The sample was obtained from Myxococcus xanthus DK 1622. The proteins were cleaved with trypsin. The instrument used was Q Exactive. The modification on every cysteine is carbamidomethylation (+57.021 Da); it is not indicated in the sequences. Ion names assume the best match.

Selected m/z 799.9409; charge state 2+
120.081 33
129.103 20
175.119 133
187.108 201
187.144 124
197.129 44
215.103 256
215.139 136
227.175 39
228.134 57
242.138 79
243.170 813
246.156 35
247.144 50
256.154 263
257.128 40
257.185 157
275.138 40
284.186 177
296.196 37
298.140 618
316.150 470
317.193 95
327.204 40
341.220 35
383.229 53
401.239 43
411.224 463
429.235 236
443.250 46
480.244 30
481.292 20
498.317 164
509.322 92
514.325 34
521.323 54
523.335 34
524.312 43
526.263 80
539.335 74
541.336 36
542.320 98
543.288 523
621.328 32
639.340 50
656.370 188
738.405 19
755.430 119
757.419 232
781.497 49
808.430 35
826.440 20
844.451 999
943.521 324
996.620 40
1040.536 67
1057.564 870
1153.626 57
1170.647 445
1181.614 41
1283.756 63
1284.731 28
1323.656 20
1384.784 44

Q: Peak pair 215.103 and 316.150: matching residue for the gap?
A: Peak-to-peak difference 101.047; matches threonine (T), residue mass 101.048.

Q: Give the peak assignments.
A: 175.119 is y1 +R; 246.156 is y2 +A; 317.193 is y3 +A; 543.288 is y5 +PE; 757.419 is y7 +TL; 844.451 is y8 +S; 1057.564 is y10 +NV; 1170.647 is y11 +L; 1384.784 is y13 +TL; 215.103 is b2 +DV; 316.150 is b3 +T; 429.235 is b4 +L; 542.320 is b5 +L; 755.430 is b7 +NV; 526.263 is y5-NH3; 826.440 is y8-H2O; 1040.536 is y10-NH3; 298.140 is b3-H2O; 411.224 is b4-H2O; 524.312 is b5-H2O; 639.340 is b6-NH3; 738.405 is b7-NH3; 187.108 is a2; 401.239 is a4; 514.325 is a5; 187.144 is TL-CO internal; 197.129 is TL-H2O internal; 215.139 is TL internal; 227.175 is LL internal; 228.134 is LN internal; 327.204 is LNV internal; 341.220 is LLN internal

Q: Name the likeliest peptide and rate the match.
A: DVTLLNVSTLPEAAR, probability 0.99

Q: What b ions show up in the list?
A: b2, b3, b4, b5 and b7.

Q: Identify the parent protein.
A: Lipoprotein (MXAN_2903, Q1D8A9), residues 501 to 515.